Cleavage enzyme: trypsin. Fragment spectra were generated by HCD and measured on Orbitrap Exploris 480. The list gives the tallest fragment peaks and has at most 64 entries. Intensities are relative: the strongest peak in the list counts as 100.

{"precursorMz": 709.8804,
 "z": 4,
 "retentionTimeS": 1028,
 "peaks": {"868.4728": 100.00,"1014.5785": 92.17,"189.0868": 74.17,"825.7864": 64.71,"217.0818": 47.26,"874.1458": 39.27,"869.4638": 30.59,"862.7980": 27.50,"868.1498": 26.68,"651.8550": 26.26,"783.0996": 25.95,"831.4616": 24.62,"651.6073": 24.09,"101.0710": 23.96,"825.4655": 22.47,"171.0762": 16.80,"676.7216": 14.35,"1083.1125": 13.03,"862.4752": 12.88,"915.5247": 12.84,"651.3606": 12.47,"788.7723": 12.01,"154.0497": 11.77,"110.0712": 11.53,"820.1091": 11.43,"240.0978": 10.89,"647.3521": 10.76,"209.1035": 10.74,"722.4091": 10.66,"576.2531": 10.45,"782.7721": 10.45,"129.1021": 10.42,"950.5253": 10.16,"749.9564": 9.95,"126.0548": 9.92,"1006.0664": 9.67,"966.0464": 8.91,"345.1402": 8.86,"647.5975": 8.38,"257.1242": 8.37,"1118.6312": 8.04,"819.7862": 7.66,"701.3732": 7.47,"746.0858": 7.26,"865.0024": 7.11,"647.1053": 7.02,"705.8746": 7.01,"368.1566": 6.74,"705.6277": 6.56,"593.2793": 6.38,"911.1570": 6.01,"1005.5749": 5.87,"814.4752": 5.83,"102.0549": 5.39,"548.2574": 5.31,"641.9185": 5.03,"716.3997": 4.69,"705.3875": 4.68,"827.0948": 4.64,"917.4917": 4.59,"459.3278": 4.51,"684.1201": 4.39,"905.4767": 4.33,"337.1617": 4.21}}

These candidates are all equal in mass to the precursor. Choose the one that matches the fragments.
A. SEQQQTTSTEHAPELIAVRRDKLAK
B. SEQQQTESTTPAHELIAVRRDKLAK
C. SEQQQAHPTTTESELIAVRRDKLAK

Option C, SEQQQAHPTTTESELIAVRRDKLAK. b and y ion matches: 9 for A, 9 for B and 18 for C.

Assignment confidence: confident
Peak labels: y4 (459.3278); y11++ (641.9185); y13++ +SE (749.9564); y14++ +E (814.4752); y15++ +T (865.0024); y16++ +T (915.5247); y17++ +T (966.0464); y18++ +P (1014.5785); y18+++ (676.7216); y19++ +H (1083.1125); y19+++ (722.4091); y20++ +A (1118.6312); y20+++ (746.0858); y21+++ +Q (788.7723); y22+++ +Q (831.4616); y23+++ +Q (874.1458); b2 +SE (217.0818); b3 +Q (345.1402); y1-H2O (129.1021); y18-H2O++ (1005.5749); y18-NH3++ (1006.0664); a2 (189.0868); parent-NH3++++ (705.6277); int AH (209.1035); int QQ (257.1242); int QAH (337.1617); immonium Q (101.0710); immonium E (102.0549); immonium H (110.0712); parent-NH3++++ 13C (705.8746)